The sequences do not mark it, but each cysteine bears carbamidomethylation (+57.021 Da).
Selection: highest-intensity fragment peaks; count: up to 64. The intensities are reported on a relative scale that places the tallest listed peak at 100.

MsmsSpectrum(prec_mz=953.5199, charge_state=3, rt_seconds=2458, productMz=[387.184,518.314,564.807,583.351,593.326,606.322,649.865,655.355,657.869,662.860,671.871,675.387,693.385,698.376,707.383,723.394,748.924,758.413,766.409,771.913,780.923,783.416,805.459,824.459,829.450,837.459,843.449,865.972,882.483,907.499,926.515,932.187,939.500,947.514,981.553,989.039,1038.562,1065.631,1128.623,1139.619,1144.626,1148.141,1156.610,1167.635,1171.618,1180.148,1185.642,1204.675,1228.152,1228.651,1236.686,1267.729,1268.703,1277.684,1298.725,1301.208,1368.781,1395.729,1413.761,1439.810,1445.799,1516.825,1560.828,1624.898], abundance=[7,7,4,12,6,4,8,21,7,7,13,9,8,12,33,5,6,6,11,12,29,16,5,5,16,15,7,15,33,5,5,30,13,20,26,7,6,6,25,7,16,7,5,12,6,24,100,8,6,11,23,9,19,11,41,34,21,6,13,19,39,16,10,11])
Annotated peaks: y11 = 1185.642, y12 = 1298.725, y13 = 1445.799, y24++ = 1301.208, b13++ = 707.383, y8 = 882.483, precursor-CH4SO+++ = 932.187, b14++ = 780.923, y9 = 981.553, y10 = 1128.623, y22++ = 1180.148, y23++ = 1236.686, y6 = 655.355, precursor-H2O+++ = 947.514, y21++ = 1144.626, y7 = 783.416, y14 = 1516.825, b16++ = 865.972, b15++ = 837.459, b12++ = 671.871, b17++ = 939.500, b13 = 1413.761, y11-H2O = 1167.635, b13-H2O++ = 698.376, b14-H2O++ = 771.913, b23++ = 1277.684, b22++ M+1 = 1228.651, b14 = 1560.828, y12++ = 649.865, b18++ = 989.039, y22-CH4SO++ = 1148.141, b12-H2O++ = 662.860, b3 = 387.184, b13-H2O = 1395.729, y22-NH3++ = 1171.618, b19++ = 1038.562, b22++ = 1228.152, y11++ = 593.326, y13++ = 723.394, y10++ = 564.807, b11-H2O++ = 606.322
Assignment: EKELANGRLAM(+15.99)LAFLGFVVQHNVTGK (99%)
PTMs: oxidation on M11 | Molecular formula: C128H208N36O36S | Calculated monoisotopic mass: 2857.5273 Da | Intensity explained: 77% | Bond coverage: 15 of 25 | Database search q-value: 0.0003

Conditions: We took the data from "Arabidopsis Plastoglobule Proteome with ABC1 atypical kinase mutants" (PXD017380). Source species: Arabidopsis thaliana. Experimental condition: strain: Col-0; time: 2.5 weeks growth; medium: soil, 16 hour photoperiod. The digestion used trypsin. Acquired on Q Exactive.